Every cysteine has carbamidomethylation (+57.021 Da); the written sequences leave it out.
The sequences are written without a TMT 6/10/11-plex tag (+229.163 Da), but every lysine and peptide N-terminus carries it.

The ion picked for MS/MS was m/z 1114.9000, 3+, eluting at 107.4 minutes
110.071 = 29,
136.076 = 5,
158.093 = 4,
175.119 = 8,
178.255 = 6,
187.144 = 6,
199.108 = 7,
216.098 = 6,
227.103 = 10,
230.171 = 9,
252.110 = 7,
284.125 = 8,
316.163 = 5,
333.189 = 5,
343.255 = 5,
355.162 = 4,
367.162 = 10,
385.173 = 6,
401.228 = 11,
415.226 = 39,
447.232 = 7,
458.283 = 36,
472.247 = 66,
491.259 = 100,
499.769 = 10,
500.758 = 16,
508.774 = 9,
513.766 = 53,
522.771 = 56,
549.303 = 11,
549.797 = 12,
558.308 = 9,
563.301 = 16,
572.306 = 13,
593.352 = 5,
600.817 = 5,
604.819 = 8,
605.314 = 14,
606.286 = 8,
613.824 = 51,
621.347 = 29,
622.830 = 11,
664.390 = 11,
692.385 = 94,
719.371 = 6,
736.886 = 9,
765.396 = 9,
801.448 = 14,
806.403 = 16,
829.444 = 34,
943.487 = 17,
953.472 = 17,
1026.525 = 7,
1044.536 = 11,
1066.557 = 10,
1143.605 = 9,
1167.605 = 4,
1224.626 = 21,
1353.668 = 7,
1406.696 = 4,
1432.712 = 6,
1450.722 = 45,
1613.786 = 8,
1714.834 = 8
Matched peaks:
110.071	Imm-H
136.076	Imm-Y
158.093	y1-NH3+
175.119	y1+
199.108	PE-CO internal
216.098	NT internal
227.103	PE internal
230.171	tag ion
252.110	HN internal
284.125	PEG internal
316.163	y3-NH3+
333.189	y3+
343.255	b1+
385.173	PEGT internal
415.226	b5++
458.283	b2+
472.247	b6++
491.259	y5+
513.766	b7-H2O++
522.771	b7++
563.301	b8-H2O++
572.306	b8++
593.352	a3+
606.286	y6+
613.824	b9-H2O++
621.347	b3+
622.830	b9++
664.390	a4+
692.385	b4+
719.371	y7+
736.886	b11++
765.396	b12++
801.448	a5+
806.403	y8+
829.444	b5+
943.487	b6+
953.472	y9+
1026.525	b7-H2O+
1044.536	b7+
1066.557	y10+
1143.605	b8+
1167.605	y11+
1224.626	y12+
1353.668	y13+
1432.712	y14-H2O+
1450.722	y14+
1613.786	y15+
1714.834	y16+
Proposed sequence: IDYAHNTVTIDGVTYPEGTLFSIDGTTGR
Estimated confidence: 99%
Close rivals: -
Monoisotopic mass: 3341.6619 Da
Precursor mass error: +4.9 ppm
Backbone bonds with an ion: 25 of 28
Protein: Pyruvate, phosphate dikinase (Dhaf_4251, B8FUI7)
Residues: 474-502
Taxon: Desulfitobacterium hafniense
Order taken from the database: I10-D11, G25-T26, T27-G28

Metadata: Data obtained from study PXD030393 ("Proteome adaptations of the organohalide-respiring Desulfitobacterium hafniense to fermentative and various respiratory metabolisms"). The sample was sourced from Desulfitobacterium hafniense DCB-2. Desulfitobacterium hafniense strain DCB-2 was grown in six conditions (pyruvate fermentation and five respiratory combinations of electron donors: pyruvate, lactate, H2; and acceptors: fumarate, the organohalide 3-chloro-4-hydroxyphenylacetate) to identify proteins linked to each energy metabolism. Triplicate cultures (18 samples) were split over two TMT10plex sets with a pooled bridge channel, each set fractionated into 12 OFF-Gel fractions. The sample: strain: DCB-2; material: cells; extract: OFF-Gel peptide fraction; fraction: 01. Proteins were subjected to digestion with trypsin. Spectra were recorded on Orbitrap Fusion Lumos using HCD fragmentation.